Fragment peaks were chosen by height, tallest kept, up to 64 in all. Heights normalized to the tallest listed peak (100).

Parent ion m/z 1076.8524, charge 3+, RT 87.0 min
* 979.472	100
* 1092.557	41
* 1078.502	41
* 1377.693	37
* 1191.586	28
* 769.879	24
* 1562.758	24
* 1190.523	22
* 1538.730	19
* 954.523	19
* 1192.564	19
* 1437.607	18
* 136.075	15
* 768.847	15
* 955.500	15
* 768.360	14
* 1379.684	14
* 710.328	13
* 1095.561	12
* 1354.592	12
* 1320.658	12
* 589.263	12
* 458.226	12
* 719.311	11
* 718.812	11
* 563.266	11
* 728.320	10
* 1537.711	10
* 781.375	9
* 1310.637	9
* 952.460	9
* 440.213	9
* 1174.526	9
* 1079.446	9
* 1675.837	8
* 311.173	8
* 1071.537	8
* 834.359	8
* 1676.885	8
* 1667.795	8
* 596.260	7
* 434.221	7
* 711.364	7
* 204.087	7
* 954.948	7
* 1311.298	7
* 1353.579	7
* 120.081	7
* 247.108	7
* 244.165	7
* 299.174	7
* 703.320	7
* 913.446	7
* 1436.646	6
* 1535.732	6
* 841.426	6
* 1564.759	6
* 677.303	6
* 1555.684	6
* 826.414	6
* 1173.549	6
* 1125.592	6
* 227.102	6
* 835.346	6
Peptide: PSSSVMNMNEIYTVLGQGEVLPTAFEASEK
Reliability: very strong, 99%
Alternatives: none
Theoretical neutral mass: 3227.5366 Da
Precursor error: -0.4 ppm
Cleavages seen: 16 of 29
Source protein: Tubulointerstitial nephritis antigen-like (Tinagl1, Q9EQT5)
Location: 182-211
Species: Rattus norvegicus
Neutral mass: 3227.535 Da
Order not fixed by the main ion series: P1-V5, N9-I11, T13-V14, G16-Q17, E19-V20, P22-T23, A27-K30
Fragment ions: 434.221: y4, 563.266: y5 +E, 710.328: y6 +F, 781.375: y7 +A, 979.472: y9 +PT, 1092.557: y10 +L, 1320.658: y12 +EV, 1377.693: y13 +G, 1562.758: y15 +GQ, 1675.837: y16 +L, 458.226: b5, 589.263: b6 +M, 703.320: b7 +N, 834.359: b8 +M, 1190.523: b11 +NEI, 1353.579: b12 +Y, 440.213: b5-H2O, 1436.646: b13-H2O, 1437.607: b13-NH3, 120.081: Imm-F, 136.075: Imm-Y

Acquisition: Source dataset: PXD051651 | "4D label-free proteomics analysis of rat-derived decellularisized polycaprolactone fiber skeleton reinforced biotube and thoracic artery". The biological source of the sample is Rattus norvegicus. The sample: material: decellularized polycaprolactone fiber reinforced biotube. Proteolysis: trypsin. Instrument: Orbitrap Fusion (fragmentation by HCD).